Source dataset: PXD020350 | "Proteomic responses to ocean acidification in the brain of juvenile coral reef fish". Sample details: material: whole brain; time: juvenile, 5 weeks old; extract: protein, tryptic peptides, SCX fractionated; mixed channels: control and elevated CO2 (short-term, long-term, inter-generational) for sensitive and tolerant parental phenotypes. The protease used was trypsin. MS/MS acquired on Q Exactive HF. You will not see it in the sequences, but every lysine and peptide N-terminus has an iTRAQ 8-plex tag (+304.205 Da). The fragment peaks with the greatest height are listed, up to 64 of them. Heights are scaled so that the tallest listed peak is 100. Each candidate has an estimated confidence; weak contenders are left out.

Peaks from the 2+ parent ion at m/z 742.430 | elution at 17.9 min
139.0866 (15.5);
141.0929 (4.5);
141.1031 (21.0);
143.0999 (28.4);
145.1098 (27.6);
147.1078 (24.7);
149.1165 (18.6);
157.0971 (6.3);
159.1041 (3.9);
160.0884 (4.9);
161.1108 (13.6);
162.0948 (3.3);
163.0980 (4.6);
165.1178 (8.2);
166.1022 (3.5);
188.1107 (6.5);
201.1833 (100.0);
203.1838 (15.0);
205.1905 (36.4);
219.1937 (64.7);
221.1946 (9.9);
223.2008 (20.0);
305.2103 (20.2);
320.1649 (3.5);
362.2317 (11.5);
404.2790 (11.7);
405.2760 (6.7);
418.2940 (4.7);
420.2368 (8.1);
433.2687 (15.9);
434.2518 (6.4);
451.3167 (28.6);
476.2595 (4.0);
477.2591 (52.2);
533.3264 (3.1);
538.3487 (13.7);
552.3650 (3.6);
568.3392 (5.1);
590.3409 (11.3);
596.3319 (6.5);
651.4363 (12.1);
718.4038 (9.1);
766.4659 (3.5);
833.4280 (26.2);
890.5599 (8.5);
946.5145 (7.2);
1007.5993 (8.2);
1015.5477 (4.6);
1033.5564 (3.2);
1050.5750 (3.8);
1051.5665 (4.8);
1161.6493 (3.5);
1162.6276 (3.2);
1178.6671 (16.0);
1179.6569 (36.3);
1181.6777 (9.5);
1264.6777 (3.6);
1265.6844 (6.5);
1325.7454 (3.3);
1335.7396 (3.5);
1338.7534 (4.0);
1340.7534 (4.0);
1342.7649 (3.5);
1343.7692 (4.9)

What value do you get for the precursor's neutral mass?
1482.845 Da, from (m/z − 1.00728) × 2.

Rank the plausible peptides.
* GDIQDLSK: 0.99

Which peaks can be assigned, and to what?
305.2103 [intact tag]; 362.2317 [b1]; 451.3167 [y1]; 477.2591 [b2]; 538.3487 [y2]; 590.3409 [b3]; 651.4363 [y3]; 718.4038 [b4]; 766.4659 [y4]; 833.4280 [b5]; 946.5145 [b6]; 1007.5993 [y6]; 1015.5477 [b7-H2O]; 1033.5564 [b7]

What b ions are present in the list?
b1, b2, b3, b4, b5, b6 and b7.

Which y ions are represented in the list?
y1, y2, y3, y4 and y6.